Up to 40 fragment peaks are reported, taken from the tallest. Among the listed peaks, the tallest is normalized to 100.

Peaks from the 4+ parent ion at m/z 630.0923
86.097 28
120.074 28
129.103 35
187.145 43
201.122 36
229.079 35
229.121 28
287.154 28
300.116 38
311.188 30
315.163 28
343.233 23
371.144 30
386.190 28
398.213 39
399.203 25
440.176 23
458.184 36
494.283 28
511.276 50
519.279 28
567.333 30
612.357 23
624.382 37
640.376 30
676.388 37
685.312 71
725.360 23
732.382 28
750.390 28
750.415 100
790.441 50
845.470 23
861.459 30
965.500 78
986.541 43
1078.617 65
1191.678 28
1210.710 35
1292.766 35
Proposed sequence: [+42.0106]-ADAASQVLLGSGLTILSQPLMYVK
Confidence: probable, 90%
Monoisotopic mass: 2516.3560 Da
Precursor error: -6.3 ppm
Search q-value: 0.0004
Protein match: Mitochondrial carrier homolog 2 (MTCH2, Q9Y6C9)
Location: 2-25
Neutral mass: 2516.340 Da
Stretches of unproven order: A1-D2, A4-S5, Q6-V7, L8-T14, S17-Q18, P19-K24
Assigned peaks: y6 at 750.415, y8 at 965.500, y10 at 1191.678, b2 at 229.079, b3 at 300.116, b5 at 458.184, b7 at 685.312, y1-H2O at 129.103, y7-NH3 at 861.459, b5-H2O at 440.176, int. SQV at 315.163, Imm-L/I at 86.097

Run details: Source organism: Homo sapiens. The proteins were cleaved with trypsin. Instrument = TripleTOF 5600.